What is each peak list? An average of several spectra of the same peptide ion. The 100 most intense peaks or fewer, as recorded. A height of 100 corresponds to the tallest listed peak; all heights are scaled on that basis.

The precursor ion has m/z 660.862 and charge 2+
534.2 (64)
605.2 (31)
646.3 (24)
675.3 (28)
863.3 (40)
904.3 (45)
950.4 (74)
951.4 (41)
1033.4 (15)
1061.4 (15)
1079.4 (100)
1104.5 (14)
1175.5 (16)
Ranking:
1) KLESSTAAPFAAK (fairly confident)
Modifications: none
Chemical formula: C59H97N15O19
Identified fragments:
y11: 1079.4
y10: 950.4
y10 isotope: 951.4
y9: 863.3
y7: 675.3
b6: 646.3
y12-NH3: 1175.5
y11-H2O: 1061.4

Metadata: Biological source: Zea mays. The experiment used HCD for fragmentation. Expect fragment mass errors of up to 0.5 m/z.